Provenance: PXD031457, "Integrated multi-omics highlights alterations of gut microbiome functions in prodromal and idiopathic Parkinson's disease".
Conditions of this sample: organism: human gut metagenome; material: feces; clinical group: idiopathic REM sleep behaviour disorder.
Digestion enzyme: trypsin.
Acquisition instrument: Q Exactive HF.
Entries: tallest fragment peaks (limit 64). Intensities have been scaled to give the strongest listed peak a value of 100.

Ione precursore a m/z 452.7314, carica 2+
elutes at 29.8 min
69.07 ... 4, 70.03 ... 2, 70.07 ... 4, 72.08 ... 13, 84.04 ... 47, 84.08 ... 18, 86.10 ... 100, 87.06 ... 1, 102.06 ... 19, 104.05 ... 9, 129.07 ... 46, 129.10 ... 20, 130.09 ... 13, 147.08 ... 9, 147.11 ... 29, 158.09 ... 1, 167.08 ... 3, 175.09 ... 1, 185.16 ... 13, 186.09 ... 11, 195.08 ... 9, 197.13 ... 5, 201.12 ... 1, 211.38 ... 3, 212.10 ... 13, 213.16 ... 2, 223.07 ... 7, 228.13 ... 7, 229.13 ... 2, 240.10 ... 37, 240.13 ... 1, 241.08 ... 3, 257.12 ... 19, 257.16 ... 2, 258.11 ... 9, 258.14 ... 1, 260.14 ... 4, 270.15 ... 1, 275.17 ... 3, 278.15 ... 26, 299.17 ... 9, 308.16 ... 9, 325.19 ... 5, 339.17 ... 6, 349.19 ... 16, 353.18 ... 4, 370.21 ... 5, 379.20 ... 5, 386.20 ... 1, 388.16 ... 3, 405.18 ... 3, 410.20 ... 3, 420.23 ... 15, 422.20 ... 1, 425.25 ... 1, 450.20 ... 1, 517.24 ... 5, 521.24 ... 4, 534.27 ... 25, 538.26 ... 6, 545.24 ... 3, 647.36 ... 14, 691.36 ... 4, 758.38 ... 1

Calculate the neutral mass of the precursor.
903.448 Da, where the mass equals 2 times (m/z − 1.00728).

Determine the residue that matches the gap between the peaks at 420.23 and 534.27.
gap=114.04; residue=asparagine (N); residue mass=114.04

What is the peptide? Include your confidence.
1. EQINAAMK (prob. 99%)

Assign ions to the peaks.
84.04	E-H2O immonium
84.08	K-NH3 immonium
86.10	L/I immonium
87.06	N immonium
102.06	a1
104.05	M immonium
129.10	y1-H2O
130.09	y1-NH3
147.11	y1
158.09	internal NA-CO
186.09	internal NA
228.13	internal IN
240.10	b2-H2O
241.08	b2-NH3
257.12	internal NAA
258.11	b2
260.14	y2-H2O
278.15	y2
299.17	internal INA
349.19	y3
353.18	b3-H2O
370.21	internal INAA
388.16	internal NAAM
420.23	y4
517.24	y5-NH3
534.27	y5
538.26	b5-H2O
647.36	y6
758.38	y7-NH3

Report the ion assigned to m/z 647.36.
Ion: y6. m/z: 647.36. Corresponds to the last 6 residues (INAAMK), charge 1+.

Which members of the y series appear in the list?
y1, y2, y3, y4, y5 and y6.